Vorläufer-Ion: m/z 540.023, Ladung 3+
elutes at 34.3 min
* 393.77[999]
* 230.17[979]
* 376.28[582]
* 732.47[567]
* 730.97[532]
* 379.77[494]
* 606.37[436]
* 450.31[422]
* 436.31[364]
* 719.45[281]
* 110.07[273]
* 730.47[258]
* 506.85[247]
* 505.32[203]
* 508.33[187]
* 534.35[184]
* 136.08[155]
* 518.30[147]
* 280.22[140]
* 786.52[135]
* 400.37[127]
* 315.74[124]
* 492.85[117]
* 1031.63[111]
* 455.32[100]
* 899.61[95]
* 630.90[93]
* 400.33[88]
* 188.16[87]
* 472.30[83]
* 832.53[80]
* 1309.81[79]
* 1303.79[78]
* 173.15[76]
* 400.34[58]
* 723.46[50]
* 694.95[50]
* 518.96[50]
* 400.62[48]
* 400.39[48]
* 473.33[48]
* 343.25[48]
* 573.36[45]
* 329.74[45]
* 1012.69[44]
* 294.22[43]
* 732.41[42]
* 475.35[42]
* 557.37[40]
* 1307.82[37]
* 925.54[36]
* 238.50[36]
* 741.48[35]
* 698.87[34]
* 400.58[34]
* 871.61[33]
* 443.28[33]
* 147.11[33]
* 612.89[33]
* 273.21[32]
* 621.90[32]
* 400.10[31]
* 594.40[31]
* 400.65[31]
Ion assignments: 376.28 [y1 +K(tmt)], 505.32 [y2 +E], 606.37 [y3 +T], 719.45 [y4 +I], 832.53 [y5 +I], 1031.63 [y7 +AQ], 294.22 [b1 2+ +(tmt)-K(tmt)], 329.74 [b2 2+ +A], 786.52 [b3 +Q], 393.77 [b3 2+], 899.61 [b4 +I], 450.31 [b4 2+], 1012.69 [b5 +I], 506.85 [b5 2+], 557.37 [b6 2+ +T], 621.90 [b7 2+ +E], 612.89 [b7-H2O 2+], 871.61 [a4], 534.35 [precursor-NH3 3+], 230.17 [intact tag]
Leading candidate: (tmt)-K(tmt)AQIITEK(tmt)
P(correct): 99%
Elemental formula: C65[13C]12H135N14[15N]3O19; Theoretical neutral mass: 1617.0434 Da; Share of listed intensity explained: 50%; Source protein: Reticulon-4 (Rtn4, Q9JK11); Residues: 479-486; Measured neutral mass: 1617.047 Da; Order not fixed by the main ion series: none

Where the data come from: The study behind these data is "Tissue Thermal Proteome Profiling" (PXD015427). The sample under study is from Rattus norvegicus. Digest: trypsin. Acquired on Q Exactive with HCD.